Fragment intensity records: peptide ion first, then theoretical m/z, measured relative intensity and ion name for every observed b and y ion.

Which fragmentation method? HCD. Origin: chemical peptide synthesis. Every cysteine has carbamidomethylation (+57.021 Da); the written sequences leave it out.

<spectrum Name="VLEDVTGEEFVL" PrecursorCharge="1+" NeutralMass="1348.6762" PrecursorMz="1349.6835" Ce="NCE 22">
<mz>457.229 556.298 657.345 693.345 714.367 794.393 843.409 893.461 972.452 1008.488 1119.520 1137.531 1218.589</mz>
<i>2 4 8 3 5 11 25 2 44 2 76 2 100</i>
<assignment>"b4" "b5" "b6" "y6" "b7" "y7" "b8" "y8" "b9" "y9" "b10" "y10" "b11"</assignment>
</spectrum>

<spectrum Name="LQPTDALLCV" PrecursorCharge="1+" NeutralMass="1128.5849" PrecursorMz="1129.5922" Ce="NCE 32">
<mz>242.150 278.117 391.201 504.285 555.277 575.322 626.314 739.398 852.483 888.450 1012.513</mz>
<i>60 53 20 15 7 8 83 91 28 100 7</i>
<assignment>"b2" "y2" "y3" "y4" "b5" "y5" "b6" "b7" "b8" "y8" "b9"</assignment>
</spectrum>

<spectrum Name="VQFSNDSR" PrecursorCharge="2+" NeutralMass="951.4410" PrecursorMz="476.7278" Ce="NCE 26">
<mz>175.119 228.134 262.151 375.203 377.178 427.194 491.221 578.253 725.321 853.380</mz>
<i>1 37 15 2 2 4 4 20 100 5</i>
<assignment>"y1" "b2" "y2" "b3" "y3" "y7^2" "y4" "y5" "y6" "y7"</assignment>
</spectrum>

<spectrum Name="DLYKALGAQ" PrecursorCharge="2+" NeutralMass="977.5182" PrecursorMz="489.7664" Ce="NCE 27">
<mz>147.076 218.114 229.118 275.135 375.711 381.213 388.219 392.182 416.732 432.253 459.256 520.277 587.351 591.314 704.398 750.414 761.419 832.456</mz>
<i>78 13 31 15 5 2 6 4 1 2 6 2 27 8 17 100 14 28</i>
<assignment>"y1" "y2" "b2" "y3" "y7^2" "b7^2" "y4" "b3" "b8^2" "y8^2" "y5" "b4" "y6" "b5" "b6" "y7" "b7" "b8"</assignment>
</spectrum>

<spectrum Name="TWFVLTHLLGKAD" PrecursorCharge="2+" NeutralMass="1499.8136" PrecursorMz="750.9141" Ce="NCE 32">
<mz>134.045 205.082 288.134 333.177 390.198 435.203 503.282 534.271 607.351 616.366 684.395 753.425 854.473 967.557 998.546 1066.625 1111.630 1213.694</mz>
<i>3 5 100 6 21 38 11 9 13 7 5 11 19 19 8 17 10 32</i>
<assignment>"y1" "y2" "b2" "y3" "y4" "b3" "y5" "b4" "y11^2" "y6" "b12^2" "y7" "y8" "y9" "b8" "y10" "b9" "y11"</assignment>
</spectrum>